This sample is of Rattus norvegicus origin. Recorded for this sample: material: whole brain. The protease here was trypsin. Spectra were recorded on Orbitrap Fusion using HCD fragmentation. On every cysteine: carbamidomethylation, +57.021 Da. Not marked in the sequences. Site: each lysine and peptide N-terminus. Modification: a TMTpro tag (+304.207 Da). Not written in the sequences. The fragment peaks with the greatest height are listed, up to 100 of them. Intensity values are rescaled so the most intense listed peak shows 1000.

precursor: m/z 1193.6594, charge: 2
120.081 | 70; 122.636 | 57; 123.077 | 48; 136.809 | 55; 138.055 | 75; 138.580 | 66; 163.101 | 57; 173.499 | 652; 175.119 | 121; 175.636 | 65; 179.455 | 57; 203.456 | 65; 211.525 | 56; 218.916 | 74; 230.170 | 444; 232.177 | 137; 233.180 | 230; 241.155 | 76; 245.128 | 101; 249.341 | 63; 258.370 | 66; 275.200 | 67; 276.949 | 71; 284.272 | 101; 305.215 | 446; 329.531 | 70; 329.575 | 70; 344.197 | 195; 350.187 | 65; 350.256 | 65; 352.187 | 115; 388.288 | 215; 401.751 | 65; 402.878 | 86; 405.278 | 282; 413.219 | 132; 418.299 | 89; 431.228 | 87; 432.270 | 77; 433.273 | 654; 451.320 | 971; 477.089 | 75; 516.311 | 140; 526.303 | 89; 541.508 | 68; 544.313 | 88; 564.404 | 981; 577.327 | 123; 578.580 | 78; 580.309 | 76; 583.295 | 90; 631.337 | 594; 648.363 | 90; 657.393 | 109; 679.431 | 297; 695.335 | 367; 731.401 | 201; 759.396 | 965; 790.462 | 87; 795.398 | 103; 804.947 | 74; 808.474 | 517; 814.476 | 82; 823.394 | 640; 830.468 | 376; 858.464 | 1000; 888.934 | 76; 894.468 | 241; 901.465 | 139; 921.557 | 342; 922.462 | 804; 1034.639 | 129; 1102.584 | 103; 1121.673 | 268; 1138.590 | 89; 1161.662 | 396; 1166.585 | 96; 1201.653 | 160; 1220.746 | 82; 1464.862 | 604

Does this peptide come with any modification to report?
Yes, the peptide has oxidation on M2.

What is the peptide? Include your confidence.
* QM(ox)DQVPFVSLIEDLK, probability 99%

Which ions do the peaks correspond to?
imm(F) (120.081), int(PF) (245.128), tag ion (305.215), int(VPF) (344.197), a1 (405.278), int(PFVS) (431.228), b1 (433.273), y1 (451.320), b2-CH4SO (516.311), int(PFVSL) (544.313), y2 (564.404), b2 (580.309), b3-CH4SO (631.337), int(PFVSLI) (657.393), y3 (679.431), b3 (695.335), b4-CH4SO (759.396), y4-H2O (790.462), a4 (795.398), y4 (808.474), b4 (823.394), b5-CH4SO (858.464), a5 (894.468), y5 (921.557), b5 (922.462), y6 (1034.639), b7-CH4SO (1102.584), y7 (1121.673), a7 (1138.590), precursor-CH4SO^2+ (1161.662), b7 (1166.585), b8-CH4SO (1201.653), y8 (1220.746), y10 (1464.862)